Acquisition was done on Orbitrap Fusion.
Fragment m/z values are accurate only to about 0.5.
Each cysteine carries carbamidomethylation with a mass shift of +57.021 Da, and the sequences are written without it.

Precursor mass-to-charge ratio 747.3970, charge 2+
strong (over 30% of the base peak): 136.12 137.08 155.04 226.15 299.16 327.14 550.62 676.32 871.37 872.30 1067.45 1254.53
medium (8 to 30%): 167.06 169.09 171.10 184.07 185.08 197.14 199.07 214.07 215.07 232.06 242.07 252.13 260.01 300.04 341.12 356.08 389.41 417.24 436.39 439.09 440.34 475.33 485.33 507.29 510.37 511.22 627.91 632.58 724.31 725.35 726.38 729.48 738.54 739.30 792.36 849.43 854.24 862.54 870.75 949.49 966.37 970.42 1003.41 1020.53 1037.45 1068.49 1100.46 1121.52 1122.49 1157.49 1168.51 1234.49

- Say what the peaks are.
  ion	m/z
y2	226.15
y1	155.04
y10-NH3	1003.41
y11	1121.52
precursor-H2O^2+	738.54
b2-H2O	242.07
y7	725.35
a2	232.06
y5	511.22
y11 isotope	1122.49
b2	260.01
y8	862.54
y9	949.49
y3	341.12
y10	1020.53
y12	1234.49
b10-NH3	1037.45
y9^2+	475.33
b3-NH3	356.08
b9-NH3	966.37
y7 isotope	726.38

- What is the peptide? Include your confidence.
  1. QMLTASHTLAVDAK[+8.0142]	99%

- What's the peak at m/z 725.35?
  You are looking at y7 at m/z 725.35, which corresponds to the last 7 residues (TLAVDAK), charge 1+.

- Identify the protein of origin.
  Protein-tyrosine kinase 2-beta (PTK2B, Q14289), residues 975 to 988.